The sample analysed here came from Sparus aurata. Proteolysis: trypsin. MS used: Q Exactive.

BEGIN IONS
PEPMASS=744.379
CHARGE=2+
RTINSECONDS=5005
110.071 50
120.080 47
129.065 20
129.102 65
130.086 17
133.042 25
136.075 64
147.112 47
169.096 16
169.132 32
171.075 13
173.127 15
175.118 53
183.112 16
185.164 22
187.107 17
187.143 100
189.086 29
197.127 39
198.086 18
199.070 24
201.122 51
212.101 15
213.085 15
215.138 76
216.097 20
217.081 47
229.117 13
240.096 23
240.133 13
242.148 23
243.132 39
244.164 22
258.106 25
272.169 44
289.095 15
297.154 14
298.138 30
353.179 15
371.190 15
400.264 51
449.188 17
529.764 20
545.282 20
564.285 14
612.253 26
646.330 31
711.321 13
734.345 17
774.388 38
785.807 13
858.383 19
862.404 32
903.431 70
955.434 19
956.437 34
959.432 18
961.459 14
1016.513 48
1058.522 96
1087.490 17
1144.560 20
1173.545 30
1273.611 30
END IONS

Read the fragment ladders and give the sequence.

The precursor is at m/z 744.379, its charge is 2+, and its neutral mass is 1486.743 Da.

Reading from the C-terminal end, the y series starts at water plus a proton (19.018):
y1 175.118: +156.100 = R
y2 272.169: +97.051 = P
y4 545.282: +273.113 = a mass that would fit C(+57.02) + L/I, or S + W
y5 646.330: +101.048 = T
y6 774.388: +128.058 = Q
y7 903.431: +129.043 = E
y8 1016.513: +113.082 = L/I
y9 1144.560: +128.047 = Q
y10 1273.611: +129.051 = E
The whole peptide (MH+) lies 214.14 above the last y ion, matching a mass that would fit L/I + T

From these steps alone: [214.14 Da]EQLEQT[273.113 Da]PR. Leu and Ile weigh the same, so both are written L.

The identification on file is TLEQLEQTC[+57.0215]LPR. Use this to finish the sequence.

214.14: TL, 214.132 by calculation
273.113: C[+57.0215]L, 273.115 by calculation
Total: 1486.745 Da calculated, 1486.743 Da from the precursor.

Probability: 99%
Assigned peaks:
  175.12 y1
  272.17 y2
  545.28 y4
  646.33 y5
  774.39 y6
  903.43 y7
  1016.51 y8
  1144.56 y9
  1273.61 y10
  215.14 b2
  197.13 b2-H2O
  187.14 a2
  353.18 int. LEQ-H2O
  371.19 int. LEQ
  133.04 immonium C(cam)